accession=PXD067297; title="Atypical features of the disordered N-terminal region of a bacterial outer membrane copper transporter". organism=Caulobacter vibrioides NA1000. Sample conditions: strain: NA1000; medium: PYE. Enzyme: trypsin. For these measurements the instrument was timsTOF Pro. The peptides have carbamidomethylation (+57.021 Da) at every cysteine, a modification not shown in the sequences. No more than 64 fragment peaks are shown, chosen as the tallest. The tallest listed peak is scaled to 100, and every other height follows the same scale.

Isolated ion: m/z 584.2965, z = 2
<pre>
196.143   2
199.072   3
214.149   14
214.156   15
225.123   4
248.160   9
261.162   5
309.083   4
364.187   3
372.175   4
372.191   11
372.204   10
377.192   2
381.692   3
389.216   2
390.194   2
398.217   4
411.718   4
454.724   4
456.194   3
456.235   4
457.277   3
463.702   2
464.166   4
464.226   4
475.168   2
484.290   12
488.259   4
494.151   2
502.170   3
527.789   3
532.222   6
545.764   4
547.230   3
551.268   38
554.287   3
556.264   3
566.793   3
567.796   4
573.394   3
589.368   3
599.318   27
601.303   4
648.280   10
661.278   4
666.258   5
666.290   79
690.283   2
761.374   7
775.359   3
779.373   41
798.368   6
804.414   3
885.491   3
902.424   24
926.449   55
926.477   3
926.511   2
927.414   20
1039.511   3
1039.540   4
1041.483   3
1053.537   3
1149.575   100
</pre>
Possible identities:
1) QIFLDSTDTK (99%)
Mods: none; Elemental formula: C51H82N12O19; Monoisotopic mass: 1166.5819 Da; Protein match: Probable transaldolase (tal, B8H6D3); Organism: Caulobacter vibrioides; Observed mass: 1166.578 Da; Stretches of unproven order: T7-D8, T9-K10
Assignments:
  214.156 a2+
  225.123 b2-NH3+
  248.160 y2+
  372.191 b3-NH3+
  389.216 b3+
  390.194 y7++
  454.724 y8-H2O++
  464.226 y4+
  484.290 b4-H2O+
  551.268 y5+
  599.318 b5-H2O+
  648.280 y6-H2O+
  666.290 y6+
  761.374 y7-H2O+
  779.373 y7+
  902.424 b8-H2O+
  926.449 y8+
  1039.540 y9+